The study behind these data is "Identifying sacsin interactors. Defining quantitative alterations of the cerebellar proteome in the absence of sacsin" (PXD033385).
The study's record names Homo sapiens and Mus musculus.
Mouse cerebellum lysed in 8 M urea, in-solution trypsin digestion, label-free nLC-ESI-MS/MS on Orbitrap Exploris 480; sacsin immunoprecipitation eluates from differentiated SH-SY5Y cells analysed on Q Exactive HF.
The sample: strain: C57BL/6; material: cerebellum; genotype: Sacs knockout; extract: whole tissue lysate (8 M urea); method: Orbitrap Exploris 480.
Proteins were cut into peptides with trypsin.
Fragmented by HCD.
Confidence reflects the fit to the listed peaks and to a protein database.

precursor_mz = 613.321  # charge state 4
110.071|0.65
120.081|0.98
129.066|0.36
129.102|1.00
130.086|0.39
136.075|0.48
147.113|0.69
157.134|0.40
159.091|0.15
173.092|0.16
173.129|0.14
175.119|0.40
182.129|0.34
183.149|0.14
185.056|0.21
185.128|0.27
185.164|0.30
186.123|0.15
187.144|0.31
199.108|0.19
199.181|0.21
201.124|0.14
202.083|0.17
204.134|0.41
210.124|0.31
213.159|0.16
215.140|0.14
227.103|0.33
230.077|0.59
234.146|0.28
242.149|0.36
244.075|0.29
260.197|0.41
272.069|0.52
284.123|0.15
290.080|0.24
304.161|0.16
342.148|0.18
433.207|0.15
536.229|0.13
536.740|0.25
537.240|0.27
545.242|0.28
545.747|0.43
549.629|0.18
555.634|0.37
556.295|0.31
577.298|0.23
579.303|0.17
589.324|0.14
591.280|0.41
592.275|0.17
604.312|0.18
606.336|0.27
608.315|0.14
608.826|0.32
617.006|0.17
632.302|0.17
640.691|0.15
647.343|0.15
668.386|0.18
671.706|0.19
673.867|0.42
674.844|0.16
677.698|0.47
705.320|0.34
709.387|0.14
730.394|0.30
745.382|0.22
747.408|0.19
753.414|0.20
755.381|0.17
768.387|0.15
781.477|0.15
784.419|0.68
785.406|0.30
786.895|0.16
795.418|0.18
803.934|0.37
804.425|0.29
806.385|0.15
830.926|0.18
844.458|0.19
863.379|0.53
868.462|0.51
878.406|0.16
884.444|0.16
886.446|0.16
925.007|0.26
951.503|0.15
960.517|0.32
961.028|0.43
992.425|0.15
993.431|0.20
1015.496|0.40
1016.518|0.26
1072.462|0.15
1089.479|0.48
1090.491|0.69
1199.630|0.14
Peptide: EC[Carbamidomethyl]LQALEFLHSNQVIHRDIK, probability 0.99
PTMs: carbamidomethylation on C2
Backbone bonds with an ion: 10 of 19
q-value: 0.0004
Measured neutral mass: 2449.255 Da
Stretches of unproven order: E1-C2, L3-Q4, F8-L9, H10-V14, H16-D18
Identified fragments: imm. H 110.071 | imm. F 120.081 | y1-H2O 129.102 | y1-NH3 130.086 | y1 147.113 | y2 260.197 | b2-H2O 272.069 | b2 290.080 | y14 3+ 579.303 | parent-H2O 4+ 608.826 | y15 3+ 617.006 | y16 3+ 640.691 | y5 668.386 | y11 2+ 673.867 | y6 781.477 | y13-NH3 2+ 795.418 | y13 2+ 803.934 | y14 2+ 868.462 | y15 2+ 925.007 | y16-H2O 2+ 951.503 | y16 2+ 960.517